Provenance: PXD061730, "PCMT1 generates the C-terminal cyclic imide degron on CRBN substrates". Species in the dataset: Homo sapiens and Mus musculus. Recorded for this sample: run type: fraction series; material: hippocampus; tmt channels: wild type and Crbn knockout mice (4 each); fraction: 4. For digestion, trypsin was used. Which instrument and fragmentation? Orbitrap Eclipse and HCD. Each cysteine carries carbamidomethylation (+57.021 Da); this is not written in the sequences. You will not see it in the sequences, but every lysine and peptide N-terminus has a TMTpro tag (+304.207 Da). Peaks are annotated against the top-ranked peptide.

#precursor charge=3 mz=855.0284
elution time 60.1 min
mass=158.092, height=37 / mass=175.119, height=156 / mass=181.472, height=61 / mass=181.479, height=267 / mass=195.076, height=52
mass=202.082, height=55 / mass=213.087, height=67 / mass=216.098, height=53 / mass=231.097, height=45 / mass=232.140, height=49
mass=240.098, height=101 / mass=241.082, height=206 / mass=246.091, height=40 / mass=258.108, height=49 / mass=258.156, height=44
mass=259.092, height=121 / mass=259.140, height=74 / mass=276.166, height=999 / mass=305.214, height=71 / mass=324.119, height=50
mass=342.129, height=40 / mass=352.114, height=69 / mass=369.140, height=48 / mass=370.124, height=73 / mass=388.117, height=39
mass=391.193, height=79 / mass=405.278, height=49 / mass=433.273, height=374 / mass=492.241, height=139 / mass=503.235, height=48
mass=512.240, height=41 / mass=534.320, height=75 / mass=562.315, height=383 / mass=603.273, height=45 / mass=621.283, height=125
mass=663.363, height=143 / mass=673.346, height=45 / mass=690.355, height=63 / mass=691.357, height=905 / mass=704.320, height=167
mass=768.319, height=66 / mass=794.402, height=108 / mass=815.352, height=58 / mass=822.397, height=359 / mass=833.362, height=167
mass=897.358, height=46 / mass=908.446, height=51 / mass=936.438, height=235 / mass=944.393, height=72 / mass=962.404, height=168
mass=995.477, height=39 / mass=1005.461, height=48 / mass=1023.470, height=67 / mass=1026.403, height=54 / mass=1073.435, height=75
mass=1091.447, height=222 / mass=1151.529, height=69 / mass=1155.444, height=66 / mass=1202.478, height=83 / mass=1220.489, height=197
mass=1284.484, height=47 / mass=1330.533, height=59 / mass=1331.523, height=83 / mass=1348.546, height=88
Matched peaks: y2 at 276.166, b3 at 691.357, b2 at 562.315, b1 at 433.273, b4 at 822.397, b5 at 936.438, y9-CH4SO at 1091.447, internal EE-H2O at 241.082, y10-CH4SO at 1220.489, y8-CH4SO at 962.404, y6-CH4SO at 704.320, y7-CH4SO at 833.362, y1 at 175.119, a3 at 663.363, y4 at 492.241, y5 at 621.283, internal EE at 259.092, a4 at 794.402, internal QE-H2O at 240.098, y11-CH4SO at 1348.546, y3 at 391.193, a2 at 534.320, y2-NH3 at 259.140, cleaved tag at 305.214, b7 at 1151.529, b6 at 1023.470, internal ET-H2O at 213.087, y6 at 768.319, y9 at 1155.444, internal NS at 202.082, y8 at 1026.403, internal SQ at 216.098, a5 at 908.446, internal QE at 258.108, a1 at 405.278, b6-H2O at 1005.461, y10 at 1284.484, y7 at 897.358, internal ET at 231.097, y5-H2O at 603.273, b3-H2O at 673.346, y2-H2O at 258.156, internal MN at 246.091, a6 at 995.477, y1-NH3 at 158.092
Peptide: QEEMNSQQEEEEM(+15.99)ETDTR [firm]
PTMs: oxidation on M13; Formula: C93[13C]7H160N26[15N]2O46S2; Theoretical neutral mass: 2562.0658 Da; Precursor error: -1.0 ppm; Intensity explained: 84%; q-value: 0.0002; Protein: Splicing factor 3B subunit 2 (Sf3b2, Q3UJB0); Location: 267-284; Residues the ladder does not order: none